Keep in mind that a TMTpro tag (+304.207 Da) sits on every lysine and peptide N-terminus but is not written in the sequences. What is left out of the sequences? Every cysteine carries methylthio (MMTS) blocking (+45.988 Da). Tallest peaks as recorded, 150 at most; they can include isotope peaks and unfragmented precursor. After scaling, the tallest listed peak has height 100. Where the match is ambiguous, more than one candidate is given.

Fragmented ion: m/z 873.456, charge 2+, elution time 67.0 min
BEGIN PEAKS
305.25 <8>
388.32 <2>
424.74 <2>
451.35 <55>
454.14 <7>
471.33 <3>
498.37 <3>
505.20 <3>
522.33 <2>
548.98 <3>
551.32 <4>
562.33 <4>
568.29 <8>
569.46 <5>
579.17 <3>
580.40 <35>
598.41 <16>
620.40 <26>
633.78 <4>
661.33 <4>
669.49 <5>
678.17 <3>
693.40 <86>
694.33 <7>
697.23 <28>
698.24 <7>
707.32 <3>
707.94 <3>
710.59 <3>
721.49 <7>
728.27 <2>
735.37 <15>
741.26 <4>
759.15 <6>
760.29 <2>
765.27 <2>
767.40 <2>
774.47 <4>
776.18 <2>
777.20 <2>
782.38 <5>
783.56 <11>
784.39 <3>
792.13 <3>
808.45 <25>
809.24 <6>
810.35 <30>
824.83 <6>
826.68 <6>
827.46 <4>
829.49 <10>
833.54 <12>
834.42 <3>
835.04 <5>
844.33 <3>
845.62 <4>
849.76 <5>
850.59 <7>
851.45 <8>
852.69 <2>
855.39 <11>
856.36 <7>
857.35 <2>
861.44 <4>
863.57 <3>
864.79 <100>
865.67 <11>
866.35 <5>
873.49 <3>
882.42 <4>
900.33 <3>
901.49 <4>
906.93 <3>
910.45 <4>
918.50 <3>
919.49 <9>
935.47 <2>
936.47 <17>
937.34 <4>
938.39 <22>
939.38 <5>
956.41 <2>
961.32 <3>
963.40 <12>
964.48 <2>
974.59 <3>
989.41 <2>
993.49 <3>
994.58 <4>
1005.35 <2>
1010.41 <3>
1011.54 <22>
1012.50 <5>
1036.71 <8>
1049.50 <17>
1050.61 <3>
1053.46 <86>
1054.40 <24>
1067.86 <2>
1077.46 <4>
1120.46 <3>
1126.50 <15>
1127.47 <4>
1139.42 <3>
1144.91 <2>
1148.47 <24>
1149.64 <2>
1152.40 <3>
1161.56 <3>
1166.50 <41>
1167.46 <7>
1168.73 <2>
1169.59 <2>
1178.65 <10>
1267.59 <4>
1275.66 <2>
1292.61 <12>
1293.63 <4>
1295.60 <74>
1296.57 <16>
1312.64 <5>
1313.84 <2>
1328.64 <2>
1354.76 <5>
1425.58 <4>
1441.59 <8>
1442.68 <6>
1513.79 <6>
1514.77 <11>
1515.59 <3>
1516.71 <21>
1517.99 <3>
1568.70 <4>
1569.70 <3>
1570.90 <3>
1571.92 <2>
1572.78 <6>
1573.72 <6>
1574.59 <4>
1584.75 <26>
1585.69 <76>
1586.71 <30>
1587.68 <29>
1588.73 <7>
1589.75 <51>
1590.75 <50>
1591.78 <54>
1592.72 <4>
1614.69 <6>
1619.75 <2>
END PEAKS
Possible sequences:
* CNELQDIEK | very high
Mods: only the fixed ones
Explained intensity: 47%
Backbone bonds with an ion: 8 of 8
Neutral mass: 1744.897 Da
Residues the ladder does not order: none
Peak assignments: 451.35 (y1); 454.14 (b1); 562.33 (y2-H2O); 568.29 (b2); 580.40 (y2); 693.40 (y3); 694.33 (y3 isotope); 697.23 (b3); 698.24 (b3 isotope); 808.45 (y4); 810.35 (b4); 864.79 (precursor-H2O^2+); 918.50 (y5-H2O); 919.49 (y5-NH3); 936.47 (y5); 937.34 (y5 isotope); 938.39 (b5); 939.38 (b5 isotope); 1049.50 (y6); 1050.61 (y6 isotope); 1053.46 (b6); 1054.40 (b6 isotope); 1148.47 (b7-H2O); 1149.64 (b7-H2O isotope); 1161.56 (y7-NH3); 1166.50 (b7); 1167.46 (b7 isotope); 1178.65 (y7); 1275.66 (y8-NH3); 1292.61 (y8); 1293.63 (y8 isotope); 1295.60 (b8); 1296.57 (b8 isotope)

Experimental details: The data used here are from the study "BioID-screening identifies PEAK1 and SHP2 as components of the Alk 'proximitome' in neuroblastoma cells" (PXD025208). The biological source of the sample is Homo sapiens. Conditions of this sample: strain: neuroblastoma cell line expressing inducible ALK-BirA*; material: cells; extract: streptavidin pull-down of biotinylated proteins. The proteins were cleaved with trypsin. The peptide ions were fragmented by CID; the mass spectrometer was Orbitrap Fusion Lumos. Fragment m/z values are accurate only to about 0.5.